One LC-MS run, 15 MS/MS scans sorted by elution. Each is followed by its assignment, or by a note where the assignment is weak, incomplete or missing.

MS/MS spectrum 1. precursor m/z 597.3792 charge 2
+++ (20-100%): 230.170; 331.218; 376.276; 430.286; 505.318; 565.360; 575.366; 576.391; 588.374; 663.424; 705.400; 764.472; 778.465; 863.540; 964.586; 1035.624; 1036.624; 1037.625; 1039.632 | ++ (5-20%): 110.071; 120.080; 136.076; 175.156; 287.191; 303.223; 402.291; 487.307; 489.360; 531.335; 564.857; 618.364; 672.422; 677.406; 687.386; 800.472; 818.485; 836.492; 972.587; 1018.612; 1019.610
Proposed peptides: {"(+229.16)-TVTSSLK(+229.16)": "99%"}
Monoisotopic mass: 1192.7433 Da | Explained intensity: 48% | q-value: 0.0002 | Measured neutral mass: 1192.744 Da | Residues the ladder does not order: none
What each peak is:
| m/z | ion |
|---|---|
| 230.170 | tag ion |
| 303.223 | a1+ |
| 331.218 | b1+ |
| 376.276 | y1+ |
| 402.291 | a2+ |
| 430.286 | b2+ |
| 489.360 | y2+ |
| 531.335 | b3+ |
| 576.391 | y3+ |
| 588.374 | precursor-H2O++ |
| 618.364 | b4+ |
| 663.424 | y4+ |
| 677.406 | a5+ |
| 687.386 | b5-H2O+ |
| 705.400 | b5+ |
| 764.472 | y5+ |
| 800.472 | b6-H2O+ |
| 818.485 | b6+ |
| 863.540 | y6+ |

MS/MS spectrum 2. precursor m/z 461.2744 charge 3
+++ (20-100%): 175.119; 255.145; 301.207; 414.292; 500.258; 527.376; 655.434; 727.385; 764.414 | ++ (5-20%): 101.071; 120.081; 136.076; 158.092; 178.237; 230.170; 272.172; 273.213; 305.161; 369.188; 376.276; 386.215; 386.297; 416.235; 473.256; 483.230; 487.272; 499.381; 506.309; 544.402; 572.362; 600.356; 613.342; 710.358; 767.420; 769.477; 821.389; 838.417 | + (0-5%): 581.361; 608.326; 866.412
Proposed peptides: {"(+229.16)-AIIQNLNNPR": "99%"}
Monoisotopic mass: 1380.8040 Da | Explained intensity: 73% | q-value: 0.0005 | Measured neutral mass: 1380.801 Da | Residues the ladder does not order: none
What each peak is:
| m/z | ion |
|---|---|
| 101.071 | imm Q |
| 158.092 | y1-NH3+ |
| 175.119 | y1+ |
| 230.170 | tag ion |
| 255.145 | y2-NH3+ |
| 272.172 | y2+ |
| 273.213 | a1+ |
| 301.207 | b1+ |
| 369.188 | y3-NH3+ |
| 386.215 | y3+ |
| 386.297 | a2+ |
| 414.292 | b2+ |
| 483.230 | y4-NH3+ |
| 499.381 | a3+ |
| 500.258 | y4+ |
| 527.376 | b3+ |
| 613.342 | y5+ |
| 655.434 | b4+ |
| 710.358 | y6-NH3+ |
| 727.385 | y6+ |
| 769.477 | b5+ |
| 838.417 | y7-NH3+ |

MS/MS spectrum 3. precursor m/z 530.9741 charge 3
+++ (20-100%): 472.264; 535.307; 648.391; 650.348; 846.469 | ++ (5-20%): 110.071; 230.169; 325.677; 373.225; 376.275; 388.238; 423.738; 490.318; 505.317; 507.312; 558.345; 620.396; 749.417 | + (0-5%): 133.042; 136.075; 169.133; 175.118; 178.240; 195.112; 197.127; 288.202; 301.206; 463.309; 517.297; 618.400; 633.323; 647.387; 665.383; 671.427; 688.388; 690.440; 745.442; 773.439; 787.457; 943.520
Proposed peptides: {"(+229.16)-ASFLPPVC(+57.02)NK(+229.16)": "99%"}
Monoisotopic mass: 1589.9005 Da | Explained intensity: 87% | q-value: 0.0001 | Measured neutral mass: 1589.900 Da | Residues the ladder does not order: none
What each peak is:
| m/z | ion |
|---|---|
| 133.042 | imm C(cam) |
| 169.133 | PV-CO internal |
| 195.112 | PP internal |
| 197.127 | PV internal |
| 230.169 | tag ion |
| 301.206 | b1+ |
| 325.677 | y3++ |
| 376.275 | y1+ |
| 388.238 | b2+ |
| 423.738 | y5++ |
| 472.264 | y6++ |
| 490.318 | y2+ |
| 507.312 | a3+ |
| 517.297 | b3-H2O+ |
| 535.307 | b3+ |
| 620.396 | a4+ |
| 633.323 | y3-NH3+ |
| 648.391 | b4+ |
| 650.348 | y3+ |
| 745.442 | b5+ |
| 749.417 | y4+ |
| 846.469 | y5+ |
| 943.520 | y6+ |

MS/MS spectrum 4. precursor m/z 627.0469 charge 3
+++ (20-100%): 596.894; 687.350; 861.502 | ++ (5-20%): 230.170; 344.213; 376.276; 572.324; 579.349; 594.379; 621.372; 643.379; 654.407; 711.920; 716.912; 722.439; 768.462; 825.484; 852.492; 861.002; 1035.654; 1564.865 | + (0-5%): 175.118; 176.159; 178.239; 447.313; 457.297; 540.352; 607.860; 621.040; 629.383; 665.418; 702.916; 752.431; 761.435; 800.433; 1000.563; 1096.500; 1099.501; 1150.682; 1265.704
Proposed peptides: {"(+229.16)-NIDDLK(+229.16)GAFAK(+229.16)": "99%"}
Monoisotopic mass: 1878.1183 Da | Explained intensity: 53% | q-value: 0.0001 | Measured neutral mass: 1878.119 Da | Residues the ladder does not order: none
What each peak is:
| m/z | ion |
|---|---|
| 230.170 | tag ion |
| 344.213 | b1+ |
| 376.276 | y1+ |
| 447.313 | y2+ |
| 457.297 | b2+ |
| 540.352 | y6++ |
| 572.324 | b3+ |
| 579.349 | b6++ |
| 594.379 | y3+ |
| 596.894 | y7++ |
| 607.860 | b7++ |
| 621.040 | precursor-H2O+++ |
| 621.372 | precursor-NH3+++ |
| 643.379 | b8++ |
| 654.407 | y8++ |
| 665.418 | y4+ |
| 687.350 | b4+ |
| 702.916 | y9-H2O++ |
| 711.920 | y9++ |
| 716.912 | b9++ |
| 722.439 | y5+ |
| 752.431 | b10++ |
| 768.462 | y10++ |
| 800.433 | b5+ |

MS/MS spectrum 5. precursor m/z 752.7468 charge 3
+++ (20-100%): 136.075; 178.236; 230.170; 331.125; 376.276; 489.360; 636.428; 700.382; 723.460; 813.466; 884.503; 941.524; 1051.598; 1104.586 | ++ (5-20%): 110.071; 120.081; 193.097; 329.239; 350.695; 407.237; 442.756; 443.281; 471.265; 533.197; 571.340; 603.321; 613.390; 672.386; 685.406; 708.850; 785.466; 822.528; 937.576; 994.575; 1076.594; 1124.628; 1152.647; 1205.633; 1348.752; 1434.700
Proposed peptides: {"(+229.16)-VNQELAGYTGGDVSFIK(+229.16)": "99%"}
Monoisotopic mass: 2255.2203 Da | Explained intensity: 87% | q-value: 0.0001 | Measured neutral mass: 2255.219 Da | Residues the ladder does not order: G11-D12
What each peak is:
| m/z | ion |
|---|---|
| 120.081 | imm F |
| 136.075 | imm Y |
| 230.170 | tag ion |
| 329.239 | b1+ |
| 331.125 | TGGD internal |
| 376.276 | y1+ |
| 443.281 | b2+ |
| 489.360 | y2+ |
| 571.340 | b3+ |
| 636.428 | y3+ |
| 672.386 | a4+ |
| 700.382 | b4+ |
| 723.460 | y4+ |
| 785.466 | a5+ |
| 813.466 | b5+ |
| 822.528 | y5+ |
| 884.503 | b6+ |
| 941.524 | b7+ |
| 994.575 | y7+ |
| 1051.598 | y8+ |
| 1076.594 | a8+ |
| 1104.586 | b8+ |
| 1152.647 | y9+ |
| 1205.633 | b9+ |
| 1434.700 | b12+ |

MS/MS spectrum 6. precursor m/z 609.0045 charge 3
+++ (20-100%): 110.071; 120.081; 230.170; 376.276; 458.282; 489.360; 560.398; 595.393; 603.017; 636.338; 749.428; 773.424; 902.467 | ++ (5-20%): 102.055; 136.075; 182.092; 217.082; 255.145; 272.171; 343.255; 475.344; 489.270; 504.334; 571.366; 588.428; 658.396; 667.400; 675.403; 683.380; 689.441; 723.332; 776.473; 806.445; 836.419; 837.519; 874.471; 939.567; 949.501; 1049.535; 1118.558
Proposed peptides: {"(+229.16)-LDISDEFSEAIK(+229.16)": "99%"}
Monoisotopic mass: 1823.9922 Da | Explained intensity: 64% | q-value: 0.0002 | Measured neutral mass: 1823.992 Da | Residues the ladder does not order: none
What each peak is:
| m/z | ion |
|---|---|
| 102.055 | imm E |
| 120.081 | imm F |
| 217.082 | SE internal |
| 230.170 | tag ion |
| 343.255 | b1+ |
| 376.276 | y1+ |
| 458.282 | b2+ |
| 489.360 | y2+ |
| 560.398 | y3+ |
| 571.366 | b3+ |
| 658.396 | b4+ |
| 689.441 | y4+ |
| 773.424 | b5+ |
| 776.473 | y5+ |
| 874.471 | a6+ |
| 902.467 | b6+ |
| 1049.535 | b7+ |
| 1118.558 | b8-H2O+ |
Probable co-eluting peptide: (+229.16)-GMAFLHTLEPLIPR/3 at m/z 608.69, with y2+ 272.171, b3+ 489.270, y5+ 595.393, b4+ 636.338, y7+ 837.519

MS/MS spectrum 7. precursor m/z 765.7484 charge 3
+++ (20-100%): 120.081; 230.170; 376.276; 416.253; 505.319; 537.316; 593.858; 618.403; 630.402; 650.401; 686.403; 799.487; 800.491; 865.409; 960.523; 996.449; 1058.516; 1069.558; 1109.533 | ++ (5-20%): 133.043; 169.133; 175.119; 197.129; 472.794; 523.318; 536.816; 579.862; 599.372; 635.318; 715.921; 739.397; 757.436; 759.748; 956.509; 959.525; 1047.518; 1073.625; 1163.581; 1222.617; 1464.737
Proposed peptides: {"(+229.16)-K(+229.16)EDLELIMTEMEISR": "99%"}
Monoisotopic mass: 2294.2268 Da | Explained intensity: 55% | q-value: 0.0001 | Measured neutral mass: 2294.223 Da | Residues the ladder does not order: K1-D3, T9-E10, M11-S14
What each peak is:
| m/z | ion |
|---|---|
| 175.119 | y1+ |
| 230.170 | tag ion |
| 416.253 | b3++ |
| 472.794 | b4++ |
| 537.316 | b5++ |
| 593.858 | b6++ |
| 635.318 | y5+ |
| 650.401 | b7++ |
| 715.921 | b8++ |
| 757.436 | b9-H2O++ |
| 759.748 | precursor-H2O+++ |
| 865.409 | y7+ |
| 996.449 | y8+ |
| 1073.625 | b5+ |
| 1109.533 | y9+ |
| 1222.617 | y10+ |
| 1464.737 | y12+ |
Probable co-eluting peptide: (+229.16)-QIQSLC(+57.02)FQVNNLLEK(+229.16)/3 at m/z 764.76, with y1+ 376.276, y2+ 505.319, b3+ 599.372, y3+ 618.403, b4+ 686.403, b5+ 799.487, b6+ 959.525

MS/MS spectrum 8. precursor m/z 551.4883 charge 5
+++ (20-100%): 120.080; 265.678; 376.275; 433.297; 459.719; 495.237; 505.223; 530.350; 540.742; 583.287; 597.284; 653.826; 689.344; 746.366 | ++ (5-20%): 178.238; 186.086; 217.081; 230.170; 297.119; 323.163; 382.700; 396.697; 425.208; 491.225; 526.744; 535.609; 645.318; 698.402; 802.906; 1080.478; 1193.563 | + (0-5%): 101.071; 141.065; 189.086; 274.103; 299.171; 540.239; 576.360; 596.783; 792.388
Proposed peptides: {"(+229.16)-YHDFGC(+57.02)ALLANLFASEGQPGK(+229.16)": "99%"}
Monoisotopic mass: 2752.4049 Da | Explained intensity: 81% | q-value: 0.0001 | Measured neutral mass: 2752.405 Da | Residues the ladder does not order: Y1-D3, F13-Q18
What each peak is:
| m/z | ion |
|---|---|
| 101.071 | imm Q |
| 120.080 | imm F |
| 186.086 | AN internal |
| 189.086 | SE-CO internal |
| 217.081 | SE internal |
| 230.170 | tag ion |
| 265.678 | y3++ |
| 274.103 | SEG internal |
| 299.171 | LAN internal |
| 323.163 | b3++ |
| 376.275 | y1+ |
| 396.697 | b4++ |
| 425.208 | b5++ |
| 433.297 | y2+ |
| 505.223 | b6++ |
| 530.350 | y3+ |
| 540.742 | b7++ |
| 597.284 | b8++ |
| 645.318 | b3+ |
| 653.826 | b9++ |
| 689.344 | b10++ |
| 698.402 | y5-NH3+ |
| 746.366 | b11++ |
| 792.388 | b4+ |
| 802.906 | b12++ |
| 1080.478 | b7+ |
| 1193.563 | b8+ |

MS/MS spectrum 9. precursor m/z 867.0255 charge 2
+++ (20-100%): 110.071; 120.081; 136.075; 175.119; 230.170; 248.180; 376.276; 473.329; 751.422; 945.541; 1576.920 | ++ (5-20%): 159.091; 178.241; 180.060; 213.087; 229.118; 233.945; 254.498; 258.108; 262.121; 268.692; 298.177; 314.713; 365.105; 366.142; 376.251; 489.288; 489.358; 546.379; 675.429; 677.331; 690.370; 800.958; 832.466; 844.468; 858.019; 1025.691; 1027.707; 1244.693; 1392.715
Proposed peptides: {"(+229.16)-GTTLTEILEGLK(+229.16)": "99%"}
Monoisotopic mass: 1732.0388 Da | Explained intensity: 38% | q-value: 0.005 | Measured neutral mass: 1732.036 Da | Residues the ladder does not order: G1-T3, L4-E6
What each peak is:
| m/z | ion |
|---|---|
| 230.170 | tag ion |
| 376.276 | y1+ |
| 489.288 | b3+ |
| 489.358 | y2+ |
| 546.379 | y3+ |
| 675.429 | y4+ |
| 832.466 | b6+ |
| 858.019 | precursor-H2O++ |
| 945.541 | b7+ |
| 1244.693 | b10+ |

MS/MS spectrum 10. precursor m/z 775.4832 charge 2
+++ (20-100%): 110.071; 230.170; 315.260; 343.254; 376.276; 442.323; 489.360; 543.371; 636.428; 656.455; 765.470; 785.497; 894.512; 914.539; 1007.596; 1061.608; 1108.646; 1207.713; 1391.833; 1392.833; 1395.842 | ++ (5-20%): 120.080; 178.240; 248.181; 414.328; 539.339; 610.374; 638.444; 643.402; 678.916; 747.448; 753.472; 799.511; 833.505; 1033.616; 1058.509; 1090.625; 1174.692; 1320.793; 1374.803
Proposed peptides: {"(+229.16)-LVTLEEFLK(+229.16)": "99%"}
Monoisotopic mass: 1548.9533 Da | Explained intensity: 79% | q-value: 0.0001 | Measured neutral mass: 1548.952 Da | Residues the ladder does not order: none
What each peak is:
| m/z | ion |
|---|---|
| 120.080 | imm F |
| 230.170 | tag ion |
| 315.260 | a1+ |
| 343.254 | b1+ |
| 376.276 | y1+ |
| 414.328 | a2+ |
| 442.323 | b2+ |
| 489.360 | y2+ |
| 543.371 | b3+ |
| 636.428 | y3+ |
| 638.444 | b4-H2O+ |
| 656.455 | b4+ |
| 765.470 | y4+ |
| 785.497 | b5+ |
| 894.512 | y5+ |
| 914.539 | b6+ |
| 1007.596 | y6+ |
| 1033.616 | a7+ |
| 1061.608 | b7+ |
| 1090.625 | y7-H2O+ |
| 1108.646 | y7+ |
| 1174.692 | b8+ |
| 1207.713 | y8+ |

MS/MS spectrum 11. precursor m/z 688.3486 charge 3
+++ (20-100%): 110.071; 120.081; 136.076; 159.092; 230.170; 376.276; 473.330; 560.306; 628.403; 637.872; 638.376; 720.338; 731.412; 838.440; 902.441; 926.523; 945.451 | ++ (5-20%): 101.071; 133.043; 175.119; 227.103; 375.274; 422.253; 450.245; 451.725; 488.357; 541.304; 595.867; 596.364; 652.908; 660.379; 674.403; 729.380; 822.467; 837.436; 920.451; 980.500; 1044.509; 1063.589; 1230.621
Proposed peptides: {"(+229.16)-AVC(+57.02)C(+57.02)LSVVTDYMLFR": "99%"}
Monoisotopic mass: 2062.0253 Da | Explained intensity: 36% | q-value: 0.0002 | Measured neutral mass: 2062.024 Da | Residues the ladder does not order: A1-C3, T9-D10, Y11-F14
What each peak is:
| m/z | ion |
|---|---|
| 120.081 | imm F |
| 133.043 | imm C(cam) |
| 136.076 | imm Y |
| 175.119 | y1+ |
| 230.170 | tag ion |
| 560.306 | b3+ |
| 720.338 | b4+ |
| 729.380 | y5+ |
| 902.441 | b6-H2O+ |
| 920.451 | b6+ |
| 945.451 | y7+ |
| 1044.509 | y8+ |
| 1230.621 | y10+ |

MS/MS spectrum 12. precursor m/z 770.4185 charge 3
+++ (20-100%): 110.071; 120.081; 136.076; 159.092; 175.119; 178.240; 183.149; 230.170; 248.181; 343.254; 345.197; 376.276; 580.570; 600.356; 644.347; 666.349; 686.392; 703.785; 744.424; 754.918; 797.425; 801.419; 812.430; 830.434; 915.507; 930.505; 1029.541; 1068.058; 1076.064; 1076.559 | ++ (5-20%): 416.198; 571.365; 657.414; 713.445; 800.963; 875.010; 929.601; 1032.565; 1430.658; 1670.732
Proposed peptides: {"(+229.16)-DLIDDLK(+229.16)SELSGNFER": "90%"}
Monoisotopic mass: 2308.2316 Da | Explained intensity: 37% | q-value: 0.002 | Measured neutral mass: 2308.234 Da | Residues the ladder does not order: L6-E9, S11-E15
What each peak is:
| m/z | ion |
|---|---|
| 120.081 | imm F |
| 175.119 | y1+ |
| 230.170 | tag ion |
| 345.197 | b1+ |
| 571.365 | b3+ |
| 686.392 | b4+ |
| 744.424 | b9++ |
| 754.918 | y11++ |
| 800.963 | b10++ |
| 801.419 | b5+ |
| 812.430 | y12++ |
| 1068.058 | b15++ |

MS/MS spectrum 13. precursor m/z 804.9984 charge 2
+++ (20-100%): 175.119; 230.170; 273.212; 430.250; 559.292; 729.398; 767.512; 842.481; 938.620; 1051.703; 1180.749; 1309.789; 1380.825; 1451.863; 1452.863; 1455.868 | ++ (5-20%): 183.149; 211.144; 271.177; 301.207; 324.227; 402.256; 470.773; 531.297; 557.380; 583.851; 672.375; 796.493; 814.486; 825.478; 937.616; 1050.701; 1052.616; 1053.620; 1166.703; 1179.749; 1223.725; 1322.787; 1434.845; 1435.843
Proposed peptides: {"(+229.16)-AEELGLPILGVLR": "99%"}
Monoisotopic mass: 1607.9813 Da | Explained intensity: 51% | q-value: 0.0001 | Measured neutral mass: 1607.982 Da | Residues the ladder does not order: P7-I8, L9-L12
What each peak is:
| m/z | ion |
|---|---|
| 175.119 | y1+ |
| 183.149 | LP-CO internal |
| 211.144 | LP internal |
| 230.170 | tag ion |
| 271.177 | y2-NH3+ |
| 273.212 | a1+ |
| 301.207 | b1+ |
| 324.227 | LPI internal |
| 402.256 | a2+ |
| 430.250 | b2+ |
| 531.297 | a3+ |
| 557.380 | y5+ |
| 559.292 | b3+ |
| 672.375 | b4+ |
| 729.398 | b5+ |
| 767.512 | y7+ |
| 814.486 | a6+ |
| 842.481 | b6+ |
| 937.616 | y9+ |
| 1050.701 | y10+ |
| 1052.616 | b8+ |
| 1179.749 | y11+ |

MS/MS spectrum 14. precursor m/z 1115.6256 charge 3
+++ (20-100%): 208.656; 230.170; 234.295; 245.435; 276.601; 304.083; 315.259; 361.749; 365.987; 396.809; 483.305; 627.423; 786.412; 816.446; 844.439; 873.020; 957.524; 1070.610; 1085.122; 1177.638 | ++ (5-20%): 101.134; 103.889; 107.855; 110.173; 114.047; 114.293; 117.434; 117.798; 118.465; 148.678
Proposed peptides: {"(+229.16)-IGEWELIQESSVPLK(+229.16)PLFGPGYTGIR": "60%"}
Measured neutral mass: 3343.855 Da
What each peak is:
| m/z | ion |
|---|---|
| 230.170 | tag ion |
| 315.259 | a1+ |
| 816.446 | a5+ |
| 844.439 | b5+ |
| 873.020 | y14++ |
| 957.524 | b6+ |
| 1070.610 | b7+ |
| 1177.638 | y11+ |

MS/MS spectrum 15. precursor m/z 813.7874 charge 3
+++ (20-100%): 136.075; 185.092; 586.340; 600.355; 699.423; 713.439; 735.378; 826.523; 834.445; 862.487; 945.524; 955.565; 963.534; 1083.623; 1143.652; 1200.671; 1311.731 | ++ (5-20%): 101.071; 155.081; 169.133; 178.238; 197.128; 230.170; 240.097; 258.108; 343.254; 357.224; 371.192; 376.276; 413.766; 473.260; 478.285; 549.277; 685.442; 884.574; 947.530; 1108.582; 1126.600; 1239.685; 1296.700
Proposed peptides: {"(+229.16)-ENLIYTYIGPVLVSVNPYR": "99%"}
Monoisotopic mass: 2438.3412 Da | Explained intensity: 42% | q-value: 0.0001 | Measured neutral mass: 2438.340 Da | Residues the ladder does not order: E1-N2, P10-V11, S14-V15, N16-R19
What each peak is:
| m/z | ion |
|---|---|
| 136.075 | imm Y |
| 230.170 | tag ion |
| 473.260 | b2+ |
| 549.277 | y4+ |
| 586.340 | b3+ |
| 699.423 | b4+ |
| 735.378 | y6+ |
| 834.445 | y7+ |
| 862.487 | b5+ |
| 945.524 | b6-H2O+ |
| 947.530 | y8+ |
| 963.534 | b6+ |
| 1108.582 | b7-H2O+ |
| 1126.600 | b7+ |
| 1143.652 | y10+ |
| 1200.671 | y11+ |
| 1239.685 | b8+ |
| 1296.700 | b9+ |

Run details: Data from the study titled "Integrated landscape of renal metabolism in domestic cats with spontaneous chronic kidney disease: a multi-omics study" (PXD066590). Source organism: Felis catus. Sample conditions: material: kidney medulla. The proteins were cleaved with trypsin. Instrument | Orbitrap Fusion Lumos.